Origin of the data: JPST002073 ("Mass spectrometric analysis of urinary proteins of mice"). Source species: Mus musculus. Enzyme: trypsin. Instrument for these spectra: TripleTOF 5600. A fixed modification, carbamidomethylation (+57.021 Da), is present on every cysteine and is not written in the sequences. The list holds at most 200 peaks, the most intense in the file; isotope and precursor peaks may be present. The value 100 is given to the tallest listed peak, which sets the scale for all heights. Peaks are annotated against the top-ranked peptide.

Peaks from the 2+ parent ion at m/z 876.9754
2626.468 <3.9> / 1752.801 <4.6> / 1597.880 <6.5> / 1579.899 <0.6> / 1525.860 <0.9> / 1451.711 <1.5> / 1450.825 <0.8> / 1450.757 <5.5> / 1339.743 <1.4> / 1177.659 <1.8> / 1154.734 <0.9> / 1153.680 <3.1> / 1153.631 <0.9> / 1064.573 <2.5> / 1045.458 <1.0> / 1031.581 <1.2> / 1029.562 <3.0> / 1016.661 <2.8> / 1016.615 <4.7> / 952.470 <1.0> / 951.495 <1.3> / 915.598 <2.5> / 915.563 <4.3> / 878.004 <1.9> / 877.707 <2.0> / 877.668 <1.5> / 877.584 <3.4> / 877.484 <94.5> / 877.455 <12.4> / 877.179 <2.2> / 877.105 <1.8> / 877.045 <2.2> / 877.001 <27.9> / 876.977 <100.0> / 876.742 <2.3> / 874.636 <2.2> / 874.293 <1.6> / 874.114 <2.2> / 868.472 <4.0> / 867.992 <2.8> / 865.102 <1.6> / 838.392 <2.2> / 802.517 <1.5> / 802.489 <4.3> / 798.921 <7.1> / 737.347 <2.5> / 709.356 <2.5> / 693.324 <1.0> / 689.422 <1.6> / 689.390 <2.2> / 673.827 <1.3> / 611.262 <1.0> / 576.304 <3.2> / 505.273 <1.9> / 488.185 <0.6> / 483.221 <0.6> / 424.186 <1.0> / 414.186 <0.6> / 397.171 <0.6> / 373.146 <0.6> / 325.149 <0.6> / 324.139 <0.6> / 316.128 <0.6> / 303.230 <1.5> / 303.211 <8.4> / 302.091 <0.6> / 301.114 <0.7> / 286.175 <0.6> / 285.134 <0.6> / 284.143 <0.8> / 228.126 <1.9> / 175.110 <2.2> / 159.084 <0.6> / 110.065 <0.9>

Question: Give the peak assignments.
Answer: 303.211 (y2); 505.273 (y4); 576.304 (y5); 689.390 (y6); 802.489 (y7); 915.563 (y8); 1016.615 (y9); 1153.680 (y10); 1339.743 (y11); 737.347 (b6); 838.392 (b7); 1064.573 (b9); 1177.659 (b10); 1450.757 (b13); 397.171 (b4-NH3); 868.472 (parent-NH3(2+)); 876.977 (parent(2+)); 301.114 (int(NGE))

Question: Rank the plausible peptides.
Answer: INGEWHTIILASDKR - 99%